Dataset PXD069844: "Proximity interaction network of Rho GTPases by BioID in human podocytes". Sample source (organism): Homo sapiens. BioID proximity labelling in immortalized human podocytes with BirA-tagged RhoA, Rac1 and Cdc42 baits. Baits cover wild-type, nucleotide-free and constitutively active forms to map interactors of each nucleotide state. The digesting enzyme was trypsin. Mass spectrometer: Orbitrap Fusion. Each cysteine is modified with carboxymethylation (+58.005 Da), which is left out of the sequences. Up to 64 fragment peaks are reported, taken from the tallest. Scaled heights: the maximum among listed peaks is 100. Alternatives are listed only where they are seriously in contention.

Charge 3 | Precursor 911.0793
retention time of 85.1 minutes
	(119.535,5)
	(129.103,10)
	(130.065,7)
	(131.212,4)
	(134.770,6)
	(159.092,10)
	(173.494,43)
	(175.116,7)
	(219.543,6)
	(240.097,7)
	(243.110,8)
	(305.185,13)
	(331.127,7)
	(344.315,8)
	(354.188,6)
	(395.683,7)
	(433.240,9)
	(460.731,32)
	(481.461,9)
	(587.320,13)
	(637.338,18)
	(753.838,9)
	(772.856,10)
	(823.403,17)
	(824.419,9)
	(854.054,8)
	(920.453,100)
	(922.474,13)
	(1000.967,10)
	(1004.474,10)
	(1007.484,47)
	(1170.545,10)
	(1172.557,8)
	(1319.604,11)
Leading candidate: KNASSVSQDSWEQNYSPGEGFQSAK
Confidence: strong, 90%
Other contenders: none close
Theoretical neutral mass: 2730.2158 Da | Bond coverage: 10 of 24 | Residues whose order the peaks leave open: K1-V6, S7-S10, W11-E12, Q13-N14, G18-E19, G20-F21, S23-K25
Fragment matches:
	(119.535,5) = ?
	(129.103,10) = y1-H2O
	(130.065,7) = ?
	(131.212,4) = ?
	(134.770,6) = ?
	(159.092,10) = Imm-W
	(173.494,43) = ?
	(175.116,7) = ?
	(219.543,6) = ?
	(240.097,7) = ?
	(243.110,8) = int QN
	(305.185,13) = y3
	(331.127,7) = int SQD
	(344.315,8) = ?
	(354.188,6) = ?
	(395.683,7) = ?
	(433.240,9) = y4
	(460.731,32) = y9++
	(481.461,9) = ?
	(587.320,13) = b6
	(637.338,18) = y6
	(753.838,9) = ?
	(772.856,10) = ?
	(823.403,17) = y8
	(824.419,9) = ?
	(854.054,8) = ?
	(920.453,100) = y9
	(922.474,13) = ?
	(1000.967,10) = ?
	(1004.474,10) = b10
	(1007.484,47) = y10
	(1170.545,10) = y11
	(1172.557,8) = b11-H2O
	(1319.604,11) = b12